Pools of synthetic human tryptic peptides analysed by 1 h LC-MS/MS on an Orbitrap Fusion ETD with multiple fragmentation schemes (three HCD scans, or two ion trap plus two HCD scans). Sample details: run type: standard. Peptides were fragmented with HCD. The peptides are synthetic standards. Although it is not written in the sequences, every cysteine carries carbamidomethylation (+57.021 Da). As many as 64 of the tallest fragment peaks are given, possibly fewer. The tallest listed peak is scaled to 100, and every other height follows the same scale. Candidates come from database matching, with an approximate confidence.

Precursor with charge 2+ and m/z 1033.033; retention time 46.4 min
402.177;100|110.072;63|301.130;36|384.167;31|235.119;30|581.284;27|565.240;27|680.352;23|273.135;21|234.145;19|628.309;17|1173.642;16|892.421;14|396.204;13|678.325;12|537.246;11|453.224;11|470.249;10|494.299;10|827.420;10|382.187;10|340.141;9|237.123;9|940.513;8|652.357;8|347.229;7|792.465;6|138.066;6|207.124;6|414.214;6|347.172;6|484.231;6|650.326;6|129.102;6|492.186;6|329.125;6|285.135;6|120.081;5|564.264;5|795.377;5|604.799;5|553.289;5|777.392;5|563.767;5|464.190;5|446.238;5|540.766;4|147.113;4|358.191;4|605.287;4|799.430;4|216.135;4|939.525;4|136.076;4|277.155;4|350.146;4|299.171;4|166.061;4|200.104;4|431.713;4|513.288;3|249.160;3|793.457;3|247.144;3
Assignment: TYHYLVDPHFAQVFLSK
Reliability: secure, 99%
Competing matches: nothing close
Modifications: none | Molecular formula: C100H141N23O25 | Intensity explained: 81% | Order taken from the database: T1-H3, P8-H9, A11-V13
Assigned peaks:
402.177;100 <b3>|110.072;63 <Imm-H>|301.130;36 <int YH>|384.167;31 <b3-H2O>|235.119;30 <int PH>|581.284;27 <int PHFAQ>|565.240;27 <b4>|680.352;23 <int PHFAQV>|273.135;21 <int YH-CO>|234.145;19 <y2>|628.309;17 <none>|1173.642;16 <y10>|892.421;14 <b7>|396.204;13 <none>|678.325;12 <b5>|537.246;11 <a4>|453.224;11 <int PHFA>|470.249;10 <none>|494.299;10 <y4>|827.420;10 <none>|382.187;10 <int PHF>|340.141;9 <none>|237.123;9 <a2>|940.513;8 <none>|652.357;8 <none>|347.229;7 <y3>|792.465;6 <y7>|138.066;6 <none>|207.124;6 <int PH-CO>|414.214;6 <int HYL>|347.172;6 <int FAQ>|484.231;6 <int HFAQ>|650.326;6 <a5>|129.102;6 <y1-H2O>|492.186;6 <none>|329.125;6 <none>|285.135;6 <int HF>|120.081;5 <Imm-F>|564.264;5 <b9²⁺+i>|795.377;5 <none>|604.799;5 <none>|553.289;5 <none>|777.392;5 <b6>|563.767;5 <b9²⁺>|464.190;5 <int YHY>|446.238;5 <int FAQV>|540.766;4 <none>|147.113;4 <y1>|358.191;4 <none>|605.287;4 <none>|799.430;4 <none>|216.135;4 <y2-H2O>|939.525;4 <y8>|136.076;4 <Imm-Y>|277.155;4 <int YL>|350.146;4 <int DPH>|299.171;4 <int AQV>|166.061;4 <none>|200.104;4 <int AQ>|431.713;4 <none>|513.288;3 <none>|249.160;3 <int YL-CO>|793.457;3 <none>|247.144;3 <int VF>